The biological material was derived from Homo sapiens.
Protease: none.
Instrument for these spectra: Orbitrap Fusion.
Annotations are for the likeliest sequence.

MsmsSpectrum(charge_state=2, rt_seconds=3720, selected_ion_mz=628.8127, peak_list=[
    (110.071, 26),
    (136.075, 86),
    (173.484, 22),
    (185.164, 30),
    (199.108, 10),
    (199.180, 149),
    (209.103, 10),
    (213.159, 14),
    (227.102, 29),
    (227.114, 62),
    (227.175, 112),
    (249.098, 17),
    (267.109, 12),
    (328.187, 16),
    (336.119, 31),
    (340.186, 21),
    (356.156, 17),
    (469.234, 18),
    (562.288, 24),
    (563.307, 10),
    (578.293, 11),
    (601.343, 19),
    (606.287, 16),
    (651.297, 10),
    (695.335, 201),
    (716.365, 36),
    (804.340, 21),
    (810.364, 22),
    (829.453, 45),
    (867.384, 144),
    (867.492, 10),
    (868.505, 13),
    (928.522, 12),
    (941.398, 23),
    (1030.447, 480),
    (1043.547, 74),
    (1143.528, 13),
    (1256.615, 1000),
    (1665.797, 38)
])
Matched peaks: y2 at 227.114 | y3 at 356.156 | y6 at 695.335 | y7 at 810.364 | y8 at 867.384 | y9 at 1030.447 | y10 at 1143.528 | b2 at 227.175 | b5 at 562.288 | y2-H2O at 209.103 | a2 at 199.180 | precursor at 1256.615 | internal PE-CO at 199.108 | internal PE at 227.102 | internal EH-H2O at 249.098 | internal EH at 267.109 | internal YGD at 336.119 | internal PEL at 340.186 | internal PELEH at 606.287 | H immonium at 110.071 | Y immonium at 136.075
Possible identities:
1. LLYGDPELEHA | 99%
Molecular formula: C57H85N13O19; Precursor mass error: +1.9 ppm; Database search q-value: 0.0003; Precursor neutral mass: 1255.611 Da; Residues the ladder does not order: P6-L8, H10-A11